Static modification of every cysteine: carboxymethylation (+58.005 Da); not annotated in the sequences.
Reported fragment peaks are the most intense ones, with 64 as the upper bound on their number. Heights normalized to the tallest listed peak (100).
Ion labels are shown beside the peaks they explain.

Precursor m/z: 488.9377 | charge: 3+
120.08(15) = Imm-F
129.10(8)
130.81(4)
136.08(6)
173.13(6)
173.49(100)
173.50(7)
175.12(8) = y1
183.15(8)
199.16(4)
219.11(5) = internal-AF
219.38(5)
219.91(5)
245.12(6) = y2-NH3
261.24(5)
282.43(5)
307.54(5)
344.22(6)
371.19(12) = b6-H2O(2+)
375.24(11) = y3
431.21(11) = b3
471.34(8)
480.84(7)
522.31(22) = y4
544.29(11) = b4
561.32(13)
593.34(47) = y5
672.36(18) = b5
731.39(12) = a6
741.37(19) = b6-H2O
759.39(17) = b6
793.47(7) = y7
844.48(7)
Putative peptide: RLCLQSIAFISR
Probability: 0.99
Mods: only the fixed ones | Precursor error: -0.4 ppm | Intensity explained: 51% | Bonds covered: 8 of 11 | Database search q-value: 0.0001 | Source protein: Transmembrane protein 33 (TMEM33, P57088) | Taxon: Homo sapiens | Observed mass: 1463.791 Da

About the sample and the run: Biological source: Homo sapiens. Sample conditions: material: immortalized podocytes, streptavidin pulldown. Digestion enzyme: trypsin. MS used: Orbitrap Fusion.